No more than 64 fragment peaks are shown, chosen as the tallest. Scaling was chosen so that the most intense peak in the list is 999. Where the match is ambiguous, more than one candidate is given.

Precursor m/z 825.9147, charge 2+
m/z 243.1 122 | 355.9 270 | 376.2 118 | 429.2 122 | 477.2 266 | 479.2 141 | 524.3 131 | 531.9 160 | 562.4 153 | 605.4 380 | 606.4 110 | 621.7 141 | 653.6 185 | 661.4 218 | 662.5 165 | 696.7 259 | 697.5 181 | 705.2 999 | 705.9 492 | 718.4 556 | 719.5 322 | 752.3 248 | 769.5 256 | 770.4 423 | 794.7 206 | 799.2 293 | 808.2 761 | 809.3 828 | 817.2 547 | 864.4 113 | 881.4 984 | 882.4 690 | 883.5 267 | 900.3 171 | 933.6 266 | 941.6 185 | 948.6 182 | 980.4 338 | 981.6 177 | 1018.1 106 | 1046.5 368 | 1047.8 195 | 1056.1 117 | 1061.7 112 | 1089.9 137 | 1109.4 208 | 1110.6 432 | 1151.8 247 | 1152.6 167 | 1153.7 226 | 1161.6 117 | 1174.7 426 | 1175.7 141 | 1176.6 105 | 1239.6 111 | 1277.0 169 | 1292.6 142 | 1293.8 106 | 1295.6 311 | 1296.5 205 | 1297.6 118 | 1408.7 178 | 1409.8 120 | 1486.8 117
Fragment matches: 605.4 [y5], 606.4 [y5 isotope], 718.4 [y6 or b7], 769.5 [y15²⁺], 817.2 [parent-H2O²⁺], 933.6 [y9 or b10], 1046.5 [b11], 1486.8 [b15-H2O]
Plausible peptides:
* LSPASDFSGALETDLK	probable
Chemical formula: C72H115N17O27; Monoisotopic mass: 1649.8148 Da; Matched intensity: 15%; Source protein: T-cell activation Rho GTPase-activating protein (TAGAP, Q8N103)

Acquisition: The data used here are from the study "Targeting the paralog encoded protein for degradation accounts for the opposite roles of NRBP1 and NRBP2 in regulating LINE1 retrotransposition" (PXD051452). The sample material stems from Homo sapiens. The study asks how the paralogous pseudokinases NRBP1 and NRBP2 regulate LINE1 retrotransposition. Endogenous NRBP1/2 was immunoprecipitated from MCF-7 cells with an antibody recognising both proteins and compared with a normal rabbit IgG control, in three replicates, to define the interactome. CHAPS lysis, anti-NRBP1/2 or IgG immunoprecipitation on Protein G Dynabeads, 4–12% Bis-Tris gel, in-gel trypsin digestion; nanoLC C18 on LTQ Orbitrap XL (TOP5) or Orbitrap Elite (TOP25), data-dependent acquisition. Experimental condition: strain: MCF-7; material: cells; extract: immunoprecipitate, in-gel trypsin digest. Proteolysis: trypsin. Fragment m/z values are accurate only to about 0.5.